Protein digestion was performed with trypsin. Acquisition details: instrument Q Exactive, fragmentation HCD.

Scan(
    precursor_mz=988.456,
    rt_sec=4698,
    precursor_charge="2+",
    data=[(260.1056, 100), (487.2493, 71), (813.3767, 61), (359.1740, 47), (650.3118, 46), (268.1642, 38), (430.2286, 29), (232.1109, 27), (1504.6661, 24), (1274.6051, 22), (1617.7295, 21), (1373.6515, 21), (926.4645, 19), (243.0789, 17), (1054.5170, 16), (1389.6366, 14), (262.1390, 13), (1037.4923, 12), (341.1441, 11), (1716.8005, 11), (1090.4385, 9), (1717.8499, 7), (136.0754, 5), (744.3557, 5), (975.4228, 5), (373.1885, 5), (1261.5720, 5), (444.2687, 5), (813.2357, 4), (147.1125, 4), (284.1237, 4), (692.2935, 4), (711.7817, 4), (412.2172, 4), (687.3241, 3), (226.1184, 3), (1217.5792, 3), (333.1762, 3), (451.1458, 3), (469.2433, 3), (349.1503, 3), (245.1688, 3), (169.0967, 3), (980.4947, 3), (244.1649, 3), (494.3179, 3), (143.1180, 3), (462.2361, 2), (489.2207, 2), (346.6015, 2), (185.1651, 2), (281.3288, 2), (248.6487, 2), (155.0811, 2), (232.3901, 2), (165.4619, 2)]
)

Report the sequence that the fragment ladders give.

Given a precursor m/z of 988.456 and a charge of 2+, the neutral mass equals 1974.897 Da.

y series, C-terminal residue first, counted from water plus a proton (19.018):
y1 147.1125: +128.0947 = K
y2 262.1390: +115.0265 = D
y3 333.1762: +71.0372 = A
y4 430.2286: +97.0524 = P
y5 487.2493: +57.0207 = G
y6 650.3118: +163.0625 = Y
y7 813.3767: +163.0649 = Y
y8 926.4645: +113.0878 = L/I
y9 1054.5170: +128.0525 = Q
y10 1217.5792: +163.0622 = Y
y11 1274.6051: +57.0259 = G
y12 1389.6366: +115.0315 = D
y13 1504.6661: +115.0295 = D
y15 1716.8005: +212.1344 = tentatively L/I + V, order unknown
End of the y ladder to MH+: 259.10 = tentatively C(+57.02) + V, or M + Q, order unknown

b ladder from the N-terminus, baseline proton = 1.007:
b2 260.1056: +259.0983 = tentatively C(+57.02) + V, or M + Q, order unknown
b3 359.1740: +99.0684 = V

From b 359.1740, y 1504.6661 and the neutral mass: 113.07 = L/I

So far the sequence reads [259.0983 Da]VLDDGYQLYYGPADK, with masses in place of the unread parts. Each L may be isoleucine.

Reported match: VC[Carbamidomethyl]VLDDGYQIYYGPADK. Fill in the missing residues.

Gap 259.0983 -> VC[Carbamidomethyl] (259.099)
Total: 1974.903 Da calculated, 1974.897 Da from the precursor.

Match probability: 99%
Peak labels:
136.08: Imm-Y
147.11: y1
155.08: int GP
169.10: int PA
226.12: int GPA
232.11: a2
260.11: b2
262.14: y2
284.12: int PAD
333.18: y3
341.14: int GPAD
349.15: int GYQ
359.17: b3
373.19: int C[Carbamidomethyl]VL
412.22: y4-H2O
430.23: y4
451.15: int DDGY
462.24: int GYQI
469.24: y5-H2O
487.25: y5
650.31: y6
813.38: y7
926.46: y8
1037.49: y9-NH3
1054.52: y9
1217.58: y10
1274.61: y11
1389.64: y12
1504.67: y13
1617.73: y14
1716.80: y15